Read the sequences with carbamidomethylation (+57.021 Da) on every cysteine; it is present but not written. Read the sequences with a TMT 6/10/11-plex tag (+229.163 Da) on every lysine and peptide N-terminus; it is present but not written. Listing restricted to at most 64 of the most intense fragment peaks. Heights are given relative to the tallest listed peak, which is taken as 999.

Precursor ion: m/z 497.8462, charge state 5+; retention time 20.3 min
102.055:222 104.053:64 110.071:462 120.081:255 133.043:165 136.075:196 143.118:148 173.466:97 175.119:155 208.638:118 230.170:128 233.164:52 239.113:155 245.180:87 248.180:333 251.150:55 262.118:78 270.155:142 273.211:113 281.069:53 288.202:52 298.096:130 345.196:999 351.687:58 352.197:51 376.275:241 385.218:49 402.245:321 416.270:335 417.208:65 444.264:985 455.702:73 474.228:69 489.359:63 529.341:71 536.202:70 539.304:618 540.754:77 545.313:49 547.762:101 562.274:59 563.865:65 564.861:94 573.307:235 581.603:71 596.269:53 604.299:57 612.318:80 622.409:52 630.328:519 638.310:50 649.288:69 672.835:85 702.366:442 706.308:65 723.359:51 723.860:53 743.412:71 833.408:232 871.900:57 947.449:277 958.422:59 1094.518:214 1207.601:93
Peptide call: DVEGLCHTHLFNMYHNIR (confident)
Modified residues: only the fixed ones
Calculated mass: 2484.1994 Da
Backbone bonds with an ion: 16 of 17
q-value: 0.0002
Protein: Methylenetetrahydrofolate dehydrogenase [NAD(+)] (CTHT_0009210, G0S093)
Residues: 128-145
Stretches of unproven order: C6-H7
Assignments: y1+ 175.119; y2+ 288.202; y3+ 402.245; y4+ 539.304; y4++ 270.155; y5+ 702.366; y5++ 351.687; y6+ 833.408; y6++ 417.208; y7+ 947.449; y7++ 474.228; y8+ 1094.518; y8++ 547.762; y9+ 1207.601; y9++ 604.299; y10++ 672.835; y11++ 723.359; y13++ 871.900; y13+++ 581.603; y15+++ 638.310; b1+ 345.196; b2+ 444.264; b3+ 573.307; b4+ 630.328; b5+ 743.412; y3-NH3+ 385.218; b4-H2O+ 612.318; b8-H2O++ 562.274; a2+ 416.270; a3+ 545.313; int HT 239.113; int HL 251.150; int FN 262.118; int CH 298.096; int THL 352.197; int CHTH 536.202; immonium E 102.055; immonium M 104.053; immonium H 110.071; immonium F 120.081; immonium C(cam) 133.043; immonium Y 136.075; intact tag 230.170; y11++ M+1 723.860

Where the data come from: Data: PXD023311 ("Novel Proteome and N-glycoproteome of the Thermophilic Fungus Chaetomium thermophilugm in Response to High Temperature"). The sample comes from Thermochaetoides thermophila. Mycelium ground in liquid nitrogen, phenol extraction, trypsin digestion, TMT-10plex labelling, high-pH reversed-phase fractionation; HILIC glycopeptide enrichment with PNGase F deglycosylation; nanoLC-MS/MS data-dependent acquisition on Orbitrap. Sample conditions: strain: CGMCC 3.17990; material: mycelium; medium: CCM medium; time: 3 days growth; temperature: 30, 50 and 55 °C mixed in one TMT set; fraction: 3. Proteins were digested with trypsin. MS instrument: Q Exactive Plus | fragmentation: HCD.